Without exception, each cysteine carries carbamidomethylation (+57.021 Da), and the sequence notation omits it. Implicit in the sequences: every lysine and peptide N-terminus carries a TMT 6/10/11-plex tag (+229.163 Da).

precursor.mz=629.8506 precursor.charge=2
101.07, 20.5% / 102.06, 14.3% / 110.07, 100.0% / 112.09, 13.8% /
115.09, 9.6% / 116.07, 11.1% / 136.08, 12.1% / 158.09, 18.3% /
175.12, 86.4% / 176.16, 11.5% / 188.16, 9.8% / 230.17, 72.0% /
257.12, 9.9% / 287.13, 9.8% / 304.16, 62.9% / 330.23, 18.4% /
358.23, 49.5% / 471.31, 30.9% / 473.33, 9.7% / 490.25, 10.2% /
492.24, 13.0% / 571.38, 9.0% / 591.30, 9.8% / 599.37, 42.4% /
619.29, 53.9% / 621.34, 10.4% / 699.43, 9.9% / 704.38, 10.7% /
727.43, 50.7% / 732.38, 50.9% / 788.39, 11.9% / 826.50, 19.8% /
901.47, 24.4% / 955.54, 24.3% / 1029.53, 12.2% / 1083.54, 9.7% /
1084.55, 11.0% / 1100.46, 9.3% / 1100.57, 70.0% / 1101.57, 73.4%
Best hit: QLQQVEER
Confidence in the match: high
Elemental formula: C50[13C]4H92N15[15N]O18 | Theoretical neutral mass: 1257.6880 Da | Mass error: -1.1 ppm | Explained intensity: 55% | Cleavages seen: 7 of 7 | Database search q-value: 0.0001 | From protein: [F-actin]-monooxygenase MICAL3 (MICAL3, Q7RTP6) | Protein positions: 1857-1864 | Species: Homo sapiens | Precursor neutral mass: 1257.687 Da | Order not fixed by the main ion series: none
Annotated peaks: 175.12 y1; 230.17 intact tag; 304.16 y2; 727.43 b4; 358.23 b1; 599.37 b3; 471.31 b2; 901.47 y7; 955.54 b6; 101.07 imm. Q; 826.50 b5; 330.23 a1; 158.09 y1-NH3; 102.06 imm. E; 112.09 imm. R-NH3; 788.39 y6; 621.34 parent-NH3^2; 699.43 a4; 257.12 int QQ; 287.13 y2-NH3; 571.38 a3

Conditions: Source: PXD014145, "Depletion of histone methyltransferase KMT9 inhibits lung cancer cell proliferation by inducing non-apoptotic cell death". Species sampled: Homo sapiens. Sample details: strain: A549; material: cells; time: 3 days after transfection; medium: DMEM with 10% fetal calf serum; mixed conditions: siControl and siKMT9alpha knock-down, 4 replicates each. Digest: trypsin. These are HCD spectra acquired on Q Exactive.